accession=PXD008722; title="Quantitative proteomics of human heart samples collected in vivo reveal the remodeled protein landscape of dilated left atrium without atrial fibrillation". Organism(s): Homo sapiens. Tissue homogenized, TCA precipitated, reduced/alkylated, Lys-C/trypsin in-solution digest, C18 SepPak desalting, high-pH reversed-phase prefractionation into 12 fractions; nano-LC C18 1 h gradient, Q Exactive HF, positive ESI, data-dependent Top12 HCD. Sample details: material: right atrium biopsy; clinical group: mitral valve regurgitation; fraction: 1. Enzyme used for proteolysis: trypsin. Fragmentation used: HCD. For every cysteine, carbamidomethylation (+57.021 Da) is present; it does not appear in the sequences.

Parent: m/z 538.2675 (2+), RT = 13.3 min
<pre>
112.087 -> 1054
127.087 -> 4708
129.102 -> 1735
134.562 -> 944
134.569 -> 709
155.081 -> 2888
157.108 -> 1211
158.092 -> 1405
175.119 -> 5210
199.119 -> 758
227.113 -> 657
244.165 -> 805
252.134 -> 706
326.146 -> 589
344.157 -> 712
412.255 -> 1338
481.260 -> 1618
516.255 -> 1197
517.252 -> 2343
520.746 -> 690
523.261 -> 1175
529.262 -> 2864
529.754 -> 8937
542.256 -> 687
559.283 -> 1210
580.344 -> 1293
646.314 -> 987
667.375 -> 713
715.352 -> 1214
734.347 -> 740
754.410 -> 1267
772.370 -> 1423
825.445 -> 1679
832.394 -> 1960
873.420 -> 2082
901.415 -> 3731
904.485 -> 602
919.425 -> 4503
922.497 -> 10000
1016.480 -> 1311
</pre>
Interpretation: RSWSPTGER (0.99)
PTMs: none
Formula: C45H70N16O15
Calculated monoisotopic mass: 1074.5207 Da
Precursor error: -0.2 ppm
Explained intensity: 53%
Bond coverage: 7 of 8
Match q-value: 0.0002
Annotated peaks: imm(R-17) at 112.087, y1-18 at 157.108, y1-17 at 158.092, y1 at 175.119, b2-17 at 227.113, y3-17 at 344.157, b4 at 517.252, p-18^2+ at 529.262, p-17^2+ at 529.754, y5-17 at 542.256, y5 at 559.283, y6 at 646.314, b6 at 715.352, b7 at 772.370, y7 at 832.394, a8 at 873.420, b8 at 901.415, y8 at 919.425
Likely co-fragmented peptide: GPPASSPAPAPK, charge 2, m/z 538.79; its peaks: b2 at 155.081, y2 at 244.165, b3 at 252.134, y4 at 412.255, y6 at 580.344, y7 at 667.375, y8 at 754.410, y9 at 825.445, y10 at 922.497